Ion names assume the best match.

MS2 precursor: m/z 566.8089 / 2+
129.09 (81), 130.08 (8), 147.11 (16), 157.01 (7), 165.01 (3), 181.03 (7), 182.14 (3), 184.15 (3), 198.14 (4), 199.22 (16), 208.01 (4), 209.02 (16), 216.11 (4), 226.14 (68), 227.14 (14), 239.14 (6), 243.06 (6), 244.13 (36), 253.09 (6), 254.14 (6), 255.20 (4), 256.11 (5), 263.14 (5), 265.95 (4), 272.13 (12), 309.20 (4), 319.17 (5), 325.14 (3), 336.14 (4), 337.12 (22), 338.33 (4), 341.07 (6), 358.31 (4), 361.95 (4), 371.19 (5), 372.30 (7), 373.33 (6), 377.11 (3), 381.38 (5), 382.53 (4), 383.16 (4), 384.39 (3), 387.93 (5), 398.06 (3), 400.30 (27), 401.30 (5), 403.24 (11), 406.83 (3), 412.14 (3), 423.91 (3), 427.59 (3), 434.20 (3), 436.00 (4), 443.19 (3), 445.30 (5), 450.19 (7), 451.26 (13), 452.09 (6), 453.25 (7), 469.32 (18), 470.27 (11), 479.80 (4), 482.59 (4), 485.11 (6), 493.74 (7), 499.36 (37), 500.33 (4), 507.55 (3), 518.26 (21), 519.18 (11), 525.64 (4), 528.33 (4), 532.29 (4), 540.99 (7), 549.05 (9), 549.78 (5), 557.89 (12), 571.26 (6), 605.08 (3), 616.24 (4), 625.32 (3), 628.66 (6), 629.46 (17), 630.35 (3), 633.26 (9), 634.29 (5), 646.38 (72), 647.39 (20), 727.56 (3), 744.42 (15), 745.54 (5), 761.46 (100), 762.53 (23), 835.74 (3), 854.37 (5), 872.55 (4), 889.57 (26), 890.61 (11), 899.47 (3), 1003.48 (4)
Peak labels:
- y1, 147.11
- y3, 400.30
- y4, 499.36
- y5, 646.38
- y6, 761.46
- y7, 889.57
- b3, 372.30
- y1-H2O, 129.09
- y5-NH3, 629.46
- y6-NH3, 744.42
- b4-H2O, 469.32
- b5-H2O, 616.24
- a2, 216.11
- b2-H2O or y2-H2O, 226.14
- b2 or y2, 244.13
- parent-H2O²⁺, 557.89
- y3 isotope, 401.30
- y4 isotope, 500.33
- y5-NH3 isotope, 630.35
- y5 isotope, 647.39
- y6-NH3 isotope, 745.54
- y6 isotope, 762.53
- y7 isotope, 890.61
Peptide call: ENKDFVRPK
Certainty: firm, 99%
Not ruled out: none
Modified residues: none; Formula: C50H81N15O15; Calculated mass: 1131.6037 Da; Intensity explained: 57%; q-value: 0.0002; Species: Rattus norvegicus; Neutral mass: 1131.603 Da

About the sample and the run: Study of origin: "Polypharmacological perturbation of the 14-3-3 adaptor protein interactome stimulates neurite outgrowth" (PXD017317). The material is from Rattus norvegicus. The sample: material: cortical neuron lysate; time: 7 days in vitro; extract: GST-14-3-3 epsilon pull-down. Digestion of the proteins employed trypsin. Mass spectrometer: Orbitrap Fusion. Low-resolution MS/MS; allow 0.5 m/z on fragment masses.